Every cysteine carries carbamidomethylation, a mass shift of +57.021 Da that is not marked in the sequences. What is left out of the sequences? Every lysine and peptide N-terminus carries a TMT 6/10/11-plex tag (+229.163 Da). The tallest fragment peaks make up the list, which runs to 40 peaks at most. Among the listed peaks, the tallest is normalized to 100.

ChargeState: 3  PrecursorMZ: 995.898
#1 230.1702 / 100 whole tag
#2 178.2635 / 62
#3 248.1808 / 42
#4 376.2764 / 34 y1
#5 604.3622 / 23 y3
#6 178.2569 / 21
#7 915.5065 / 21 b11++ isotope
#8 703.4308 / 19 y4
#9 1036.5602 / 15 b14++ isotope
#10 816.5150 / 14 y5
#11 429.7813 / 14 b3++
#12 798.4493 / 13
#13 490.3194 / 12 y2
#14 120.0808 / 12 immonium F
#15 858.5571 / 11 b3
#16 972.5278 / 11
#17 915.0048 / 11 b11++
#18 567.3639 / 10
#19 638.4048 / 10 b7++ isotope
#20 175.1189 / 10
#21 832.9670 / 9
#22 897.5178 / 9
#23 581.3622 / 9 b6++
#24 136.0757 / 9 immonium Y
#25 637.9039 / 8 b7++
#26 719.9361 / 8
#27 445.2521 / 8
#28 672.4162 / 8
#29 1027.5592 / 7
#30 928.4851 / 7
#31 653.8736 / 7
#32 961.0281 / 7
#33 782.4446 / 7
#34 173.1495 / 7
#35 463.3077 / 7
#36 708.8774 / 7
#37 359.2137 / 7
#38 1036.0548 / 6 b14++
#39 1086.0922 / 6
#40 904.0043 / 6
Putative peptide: RKDGVFLYFEDNAGVIVNNK (99%)
Chemical formula: C128[13C]12H220N31[15N]3O37 | Bonds covered: 10 of 19 | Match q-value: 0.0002 | Observed mass: 2984.672 Da

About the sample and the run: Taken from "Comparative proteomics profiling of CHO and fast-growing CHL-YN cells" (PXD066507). Sample organism: Cricetulus griseus. Recorded for this sample: tmt channels: CHO-K1-IgG cells, CHL-YN-IgG cells, lung tissue (triplicates); fraction: 12. The digestion used trypsin. MS/MS on Orbitrap Fusion Lumos, fragmentation by HCD.